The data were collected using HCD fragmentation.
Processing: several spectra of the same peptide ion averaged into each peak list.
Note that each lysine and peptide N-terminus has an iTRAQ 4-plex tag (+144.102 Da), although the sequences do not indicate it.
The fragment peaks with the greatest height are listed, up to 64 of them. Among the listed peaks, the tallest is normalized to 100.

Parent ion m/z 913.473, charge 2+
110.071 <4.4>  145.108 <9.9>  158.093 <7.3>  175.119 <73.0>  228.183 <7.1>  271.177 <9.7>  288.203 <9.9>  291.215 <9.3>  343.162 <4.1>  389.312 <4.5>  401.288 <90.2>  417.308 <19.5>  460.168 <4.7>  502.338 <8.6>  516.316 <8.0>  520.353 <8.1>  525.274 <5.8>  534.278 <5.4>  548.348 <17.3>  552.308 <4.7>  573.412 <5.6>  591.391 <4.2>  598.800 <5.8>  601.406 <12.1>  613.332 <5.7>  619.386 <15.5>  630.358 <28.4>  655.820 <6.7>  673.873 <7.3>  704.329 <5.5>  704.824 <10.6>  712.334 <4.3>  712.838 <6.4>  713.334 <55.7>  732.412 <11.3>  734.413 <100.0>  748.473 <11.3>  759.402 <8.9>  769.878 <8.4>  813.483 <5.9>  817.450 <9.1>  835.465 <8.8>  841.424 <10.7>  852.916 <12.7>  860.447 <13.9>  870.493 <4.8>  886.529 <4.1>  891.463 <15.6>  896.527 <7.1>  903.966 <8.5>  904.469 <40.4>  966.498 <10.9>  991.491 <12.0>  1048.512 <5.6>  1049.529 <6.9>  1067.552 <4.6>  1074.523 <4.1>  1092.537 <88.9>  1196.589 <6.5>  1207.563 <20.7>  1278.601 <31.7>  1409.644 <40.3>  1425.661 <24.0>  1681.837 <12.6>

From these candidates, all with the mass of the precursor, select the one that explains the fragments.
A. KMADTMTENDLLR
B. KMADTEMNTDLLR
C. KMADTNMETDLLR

A, i.e. KMADTMTENDLLR. Counting the matched b and y ions gives 26 for A, 18 for B and 18 for C.

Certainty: 99%
Peak labels: y1 175.119, y2 288.203, y3 401.288, y4 516.316, y5 630.358, y6 759.402, y7 860.447, y8 991.491, y9 1092.537, y10 1207.563, y11 1278.601, y12 1409.644, b1 417.308, b2 548.348, b3 619.386, b4 734.413, b5 835.465, b6 966.498, b7 1067.552, b7++ 534.278, b8 1196.589, b8++ 598.800, b9++ 655.820, b10 1425.661, b10++ 713.334, b11++ 769.878, y1-NH3 158.093, y2-NH3 271.177, y5-NH3 613.332, y9-H2O 1074.523, b5-H2O 817.450, b7-H2O 1049.529, b7-H2O++ 525.274, b10-H2O++ 704.329, b10-NH3++ 704.824, a1 389.312, a2 520.353, a3 591.391, parent-H2O++ 904.469, int(NDL) 343.162, int(TEND) 460.168, cleaved tag 145.108